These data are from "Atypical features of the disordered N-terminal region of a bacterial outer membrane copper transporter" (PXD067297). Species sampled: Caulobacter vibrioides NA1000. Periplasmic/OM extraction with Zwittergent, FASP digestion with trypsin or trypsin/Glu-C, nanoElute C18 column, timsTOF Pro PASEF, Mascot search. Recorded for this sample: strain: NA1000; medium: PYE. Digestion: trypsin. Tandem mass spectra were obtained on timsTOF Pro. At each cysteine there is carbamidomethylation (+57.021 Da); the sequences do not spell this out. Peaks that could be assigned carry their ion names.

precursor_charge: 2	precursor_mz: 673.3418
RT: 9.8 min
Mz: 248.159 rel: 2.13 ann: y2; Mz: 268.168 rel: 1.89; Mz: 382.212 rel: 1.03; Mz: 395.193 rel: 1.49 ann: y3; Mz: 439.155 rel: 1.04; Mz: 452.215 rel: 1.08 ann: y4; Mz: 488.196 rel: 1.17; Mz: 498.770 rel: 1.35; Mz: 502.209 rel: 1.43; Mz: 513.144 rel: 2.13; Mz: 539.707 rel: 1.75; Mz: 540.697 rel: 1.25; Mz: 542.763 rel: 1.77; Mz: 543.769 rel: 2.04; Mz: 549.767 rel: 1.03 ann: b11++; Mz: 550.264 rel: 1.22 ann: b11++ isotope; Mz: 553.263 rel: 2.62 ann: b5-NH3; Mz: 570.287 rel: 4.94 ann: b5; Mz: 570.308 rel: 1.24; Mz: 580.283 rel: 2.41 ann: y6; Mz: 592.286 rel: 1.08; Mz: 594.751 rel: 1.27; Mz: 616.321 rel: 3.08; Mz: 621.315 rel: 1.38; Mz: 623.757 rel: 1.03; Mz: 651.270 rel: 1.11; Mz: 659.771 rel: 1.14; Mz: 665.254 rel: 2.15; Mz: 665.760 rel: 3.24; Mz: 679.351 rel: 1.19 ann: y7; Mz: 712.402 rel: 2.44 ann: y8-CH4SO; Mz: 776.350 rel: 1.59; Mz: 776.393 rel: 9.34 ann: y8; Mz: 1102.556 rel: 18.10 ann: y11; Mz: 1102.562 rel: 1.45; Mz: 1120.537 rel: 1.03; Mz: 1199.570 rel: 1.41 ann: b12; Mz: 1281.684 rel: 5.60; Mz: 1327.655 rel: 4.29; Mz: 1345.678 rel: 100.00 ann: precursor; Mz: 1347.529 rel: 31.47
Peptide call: DKPTQPVAGGM[Oxidation]TK (99%)
Formula: C56H96N16O20S
Calculated mass: 1344.6708 Da
Precursor mass error: -1.3 ppm
Bond coverage: 8 of 12
Source protein: Multidrug resistance efflux pump (CCNA_02174, A0A0H3CA08)
Taxon: Caulobacter vibrioides
Observed mass: 1344.669 Da